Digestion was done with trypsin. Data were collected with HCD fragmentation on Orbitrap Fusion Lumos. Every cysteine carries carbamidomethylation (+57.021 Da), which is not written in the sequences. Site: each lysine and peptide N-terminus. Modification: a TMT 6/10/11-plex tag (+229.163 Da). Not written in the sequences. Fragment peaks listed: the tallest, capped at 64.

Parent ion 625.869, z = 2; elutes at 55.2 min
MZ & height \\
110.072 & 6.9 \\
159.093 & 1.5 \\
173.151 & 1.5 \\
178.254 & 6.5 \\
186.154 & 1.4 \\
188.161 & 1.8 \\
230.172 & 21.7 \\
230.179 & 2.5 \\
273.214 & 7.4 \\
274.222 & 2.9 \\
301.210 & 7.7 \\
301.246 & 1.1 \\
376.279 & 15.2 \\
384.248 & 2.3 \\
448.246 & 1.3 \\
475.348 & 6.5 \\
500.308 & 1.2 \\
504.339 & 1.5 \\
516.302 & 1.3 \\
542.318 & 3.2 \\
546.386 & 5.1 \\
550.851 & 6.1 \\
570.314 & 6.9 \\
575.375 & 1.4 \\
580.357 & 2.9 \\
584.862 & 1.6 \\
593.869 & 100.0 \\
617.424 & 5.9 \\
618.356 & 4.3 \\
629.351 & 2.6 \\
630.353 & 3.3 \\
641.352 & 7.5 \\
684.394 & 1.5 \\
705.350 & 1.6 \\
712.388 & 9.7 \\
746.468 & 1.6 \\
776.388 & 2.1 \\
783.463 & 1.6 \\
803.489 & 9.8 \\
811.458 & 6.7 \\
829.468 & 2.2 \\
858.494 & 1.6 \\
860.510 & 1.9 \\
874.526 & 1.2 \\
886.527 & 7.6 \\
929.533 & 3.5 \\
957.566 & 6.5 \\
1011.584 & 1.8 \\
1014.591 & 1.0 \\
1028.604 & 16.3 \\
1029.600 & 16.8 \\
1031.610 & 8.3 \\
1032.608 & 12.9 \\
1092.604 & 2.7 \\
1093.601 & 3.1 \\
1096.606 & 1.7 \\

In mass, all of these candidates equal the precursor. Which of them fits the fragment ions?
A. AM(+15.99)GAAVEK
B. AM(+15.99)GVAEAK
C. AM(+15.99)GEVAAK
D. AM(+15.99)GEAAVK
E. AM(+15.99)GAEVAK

Option D. For the b and y ions, the match counts are 5 for A, 5 for B, 6 for C, 10 for D and 7 for E.

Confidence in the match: very strong
Fragment annotation: y1 at 376.28; y2 at 475.35; y3 at 546.39; y4 at 617.42; y5 at 746.47; y6 at 803.49; b1 at 301.21; b2 at 448.25; b5 at 705.35; b6 at 776.39; y7-CH4SO at 886.53; b2-CH4SO at 384.25; b4-CH4SO at 570.31; b5-CH4SO at 641.35; b6-CH4SO at 712.39; b7-CH4SO at 811.46; a1 at 273.21; precursor-CH4SO(2+) at 593.87; intact tag at 230.17